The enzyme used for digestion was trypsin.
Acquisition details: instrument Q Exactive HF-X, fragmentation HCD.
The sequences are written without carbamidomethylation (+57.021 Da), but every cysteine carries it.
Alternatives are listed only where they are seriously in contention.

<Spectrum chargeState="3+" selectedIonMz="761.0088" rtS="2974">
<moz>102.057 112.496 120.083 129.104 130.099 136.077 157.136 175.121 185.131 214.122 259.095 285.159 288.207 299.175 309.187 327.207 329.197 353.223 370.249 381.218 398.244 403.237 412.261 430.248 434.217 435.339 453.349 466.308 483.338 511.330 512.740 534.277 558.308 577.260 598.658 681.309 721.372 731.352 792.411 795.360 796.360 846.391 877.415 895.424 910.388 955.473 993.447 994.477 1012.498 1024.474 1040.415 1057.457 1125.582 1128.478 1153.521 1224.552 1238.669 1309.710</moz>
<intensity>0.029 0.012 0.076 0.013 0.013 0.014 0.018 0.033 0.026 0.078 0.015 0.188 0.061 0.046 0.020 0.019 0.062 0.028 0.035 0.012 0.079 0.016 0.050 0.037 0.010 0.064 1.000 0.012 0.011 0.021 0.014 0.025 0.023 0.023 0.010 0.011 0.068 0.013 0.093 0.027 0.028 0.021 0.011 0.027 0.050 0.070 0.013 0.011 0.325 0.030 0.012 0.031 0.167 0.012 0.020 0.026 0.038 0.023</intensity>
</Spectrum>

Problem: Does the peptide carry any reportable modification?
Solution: Yes, modified as follows: oxidation on M15.

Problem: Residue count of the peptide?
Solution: Peptide length = 19 residues.

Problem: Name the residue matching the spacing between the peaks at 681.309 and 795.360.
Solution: Between the peaks lies a gap of 114.051, matching asparagine (N), for which the residue mass is 114.043.

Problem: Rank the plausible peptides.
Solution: LAEEHDTVEEAFDNM(ox)MDIR [95%] / LAEEHDTVEEAFDNMM(ox)DIR [5%]

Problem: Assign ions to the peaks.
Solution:
  102.057 imm E
  120.083 imm F
  157.136 a2
  175.121 y1
  185.131 b2
  288.207 y2
  403.237 y3
  512.740 b9(2+)
  534.277 y4
  577.260 b10(2+)
  681.309 y5
  795.360 y6
  796.360 b7
  846.391 y7-CH4SO
  877.415 b8-H2O
  895.424 b8
  910.388 y7
  1024.474 b9
  1057.457 y8
  1153.521 b10
  1224.552 b11

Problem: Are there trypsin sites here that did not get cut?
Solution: Missed cleavages: none.

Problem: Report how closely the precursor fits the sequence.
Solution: The deviation from the calculated m/z of 760.9964 is +16.3 ppm.

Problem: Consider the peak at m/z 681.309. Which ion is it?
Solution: What appears at m/z 681.309 is y5, namely the last 5 residues (MMDIR), charge 1+.